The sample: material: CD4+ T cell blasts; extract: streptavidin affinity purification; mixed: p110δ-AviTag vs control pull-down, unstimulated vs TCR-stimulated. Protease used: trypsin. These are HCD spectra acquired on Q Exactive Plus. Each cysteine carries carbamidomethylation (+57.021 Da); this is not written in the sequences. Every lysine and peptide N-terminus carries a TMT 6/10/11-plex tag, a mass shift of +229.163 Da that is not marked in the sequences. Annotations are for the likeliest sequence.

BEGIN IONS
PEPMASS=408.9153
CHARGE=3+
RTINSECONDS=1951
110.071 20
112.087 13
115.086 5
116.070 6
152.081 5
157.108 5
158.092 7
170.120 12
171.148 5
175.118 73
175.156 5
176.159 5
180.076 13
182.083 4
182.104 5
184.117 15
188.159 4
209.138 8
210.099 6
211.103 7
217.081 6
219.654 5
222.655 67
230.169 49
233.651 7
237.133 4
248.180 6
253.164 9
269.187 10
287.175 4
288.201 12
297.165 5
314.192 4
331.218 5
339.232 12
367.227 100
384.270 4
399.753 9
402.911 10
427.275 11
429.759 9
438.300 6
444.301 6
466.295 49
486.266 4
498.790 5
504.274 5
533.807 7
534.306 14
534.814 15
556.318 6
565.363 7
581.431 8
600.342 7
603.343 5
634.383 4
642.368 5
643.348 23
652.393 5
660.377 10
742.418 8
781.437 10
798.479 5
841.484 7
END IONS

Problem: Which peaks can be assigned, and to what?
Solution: [(110.07, "imm(H)"), (112.09, "imm(R-17)"), (157.11, "y(1)-18"), (158.09, "y(1)-17"), (175.12, "y(1)"), (184.12, "b(1)^2"), (217.08, "internal SE"), (222.66, "y(3)^2"), (230.17, "cleaved tag"), (233.65, "b(2)^2"), (287.18, "y(4)^2"), (314.19, "y(2)-17"), (331.22, "y(2)"), (339.23, "a(1)"), (367.23, "b(1)"), (402.91, "precursor-18^3"), (427.28, "y(3)-17"), (429.76, "y(7)^2"), (438.30, "a(2)"), (444.30, "y(3)"), (466.30, "b(2)"), (486.27, "internal SEIR"), (556.32, "y(4)-17"), (565.36, "b(3)"), (634.38, "b(4)-18"), (642.37, "y(5)-18"), (643.35, "y(5)-17"), (652.39, "b(4)"), (660.38, "y(5)"), (742.42, "y(6)-17"), (781.44, "b(5)"), (841.48, "y(7)-17")]

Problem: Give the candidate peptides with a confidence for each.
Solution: {"HVVSEIRR": "confident"}

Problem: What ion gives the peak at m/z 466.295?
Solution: You are looking at b(2) at m/z 466.295, which corresponds to the first 2 residues (HV), charge 1+.

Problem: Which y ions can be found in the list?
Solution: y1, y2, y3, y4, y5 and y7.

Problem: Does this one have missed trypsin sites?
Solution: 1 skipped, after R7.

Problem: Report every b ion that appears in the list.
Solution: b1, b2, b3, b4 and b5.